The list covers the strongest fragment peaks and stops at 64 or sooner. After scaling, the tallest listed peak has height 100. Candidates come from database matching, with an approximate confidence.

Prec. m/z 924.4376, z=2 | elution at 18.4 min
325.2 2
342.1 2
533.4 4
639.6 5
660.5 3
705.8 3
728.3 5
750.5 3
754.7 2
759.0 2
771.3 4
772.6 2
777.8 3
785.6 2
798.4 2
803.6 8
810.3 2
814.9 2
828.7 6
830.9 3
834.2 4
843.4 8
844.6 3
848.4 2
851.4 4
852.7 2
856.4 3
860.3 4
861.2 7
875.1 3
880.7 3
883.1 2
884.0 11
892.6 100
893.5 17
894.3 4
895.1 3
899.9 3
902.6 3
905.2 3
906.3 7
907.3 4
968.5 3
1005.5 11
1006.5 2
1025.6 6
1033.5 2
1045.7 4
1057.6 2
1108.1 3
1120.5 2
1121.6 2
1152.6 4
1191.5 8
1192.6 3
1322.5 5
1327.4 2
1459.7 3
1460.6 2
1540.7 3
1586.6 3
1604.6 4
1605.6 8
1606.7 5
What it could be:
  KLM(+15.99)HMADTIEEGTMPK [0.95]
Theoretical neutral mass: 1846.8627 Da
Mass error: -1.1 ppm
Cleavages seen: 9 of 15
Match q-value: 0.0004
Neutral mass: 1846.861 Da
Residues the ladder does not order: K1-L2, T8-I9, G12-M14, P15-K16
Peak annotations: y5+ (533.4), b6+ (728.3), y14++ (803.6), b7+ (843.4), b7+ isotope (844.6), y9+ (1005.5), y9+ isotope (1006.5), b9+ (1057.6), y10+ (1120.5), y11+ (1191.5), y11+ isotope (1192.6), y12+ (1322.5), y13+ (1459.7), y13+ isotope (1460.6), b14-H2O+ (1586.6), b14+ (1604.6)

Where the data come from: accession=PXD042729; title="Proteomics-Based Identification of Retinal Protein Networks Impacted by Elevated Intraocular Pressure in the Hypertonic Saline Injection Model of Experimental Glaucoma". Source organism: Rattus norvegicus. Conditions of this sample: strain: Brown Norway; material: retina; health: ocular hypertension; treatment: hypertonic saline episcleral vein injection; time: 3 weeks after ocular hypertension. The enzyme used for digestion was trypsin. The experiment used LTQ Orbitrap Velos as its mass spectrometer. Low-resolution MS/MS; allow 0.5 m/z on fragment masses.